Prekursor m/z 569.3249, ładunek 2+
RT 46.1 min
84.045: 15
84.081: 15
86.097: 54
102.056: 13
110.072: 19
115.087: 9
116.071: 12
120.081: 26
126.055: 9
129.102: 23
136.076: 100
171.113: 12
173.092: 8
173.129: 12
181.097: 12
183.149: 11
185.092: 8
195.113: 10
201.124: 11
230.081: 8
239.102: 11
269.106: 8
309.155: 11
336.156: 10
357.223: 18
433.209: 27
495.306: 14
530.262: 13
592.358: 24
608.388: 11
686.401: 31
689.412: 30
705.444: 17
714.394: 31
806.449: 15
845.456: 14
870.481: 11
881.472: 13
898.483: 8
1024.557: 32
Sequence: IPQRLPPPGY
Chance of being right: 99%
Modified residues: none; Theoretical neutral mass: 1136.6342 Da; Precursor error: +0.9 ppm; Bond coverage: 6 of 9; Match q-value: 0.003; From protein: Enamelin (ENAM, Q9NRM1); Precursor neutral mass: 1136.635 Da; Order not shown by the fragments: P2-R4, G9-Y10
Ions assigned:
84.045: 15 = Imm-Q-NH3
84.081: 15 = ?
86.097: 54 = Imm-L/I
102.056: 13 = ?
110.072: 19 = ?
115.087: 9 = ?
116.071: 12 = ?
120.081: 26 = ?
126.055: 9 = ?
129.102: 23 = ?
136.076: 100 = Imm-Y
171.113: 12 = ?
173.092: 8 = ?
173.129: 12 = ?
181.097: 12 = ?
183.149: 11 = a2
185.092: 8 = ?
195.113: 10 = int PP
201.124: 11 = ?
230.081: 8 = ?
239.102: 11 = y2
269.106: 8 = ?
309.155: 11 = ?
336.156: 10 = y3
357.223: 18 = ?
433.209: 27 = y4
495.306: 14 = b4
530.262: 13 = y5
592.358: 24 = int PQRLP
608.388: 11 = b5
686.401: 31 = ?
689.412: 30 = int PQRLPP
705.444: 17 = b6
714.394: 31 = ?
806.449: 15 = ?
845.456: 14 = ?
870.481: 11 = ?
881.472: 13 = ?
898.483: 8 = ?
1024.557: 32 = y9

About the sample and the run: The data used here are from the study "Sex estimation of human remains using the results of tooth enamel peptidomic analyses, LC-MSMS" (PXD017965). The sample material stems from Homo sapiens. Recorded for this sample: material: tooth enamel (archaeological remains). Which protease was used? None; the peptides were measured undigested. Instrument | Q Exactive.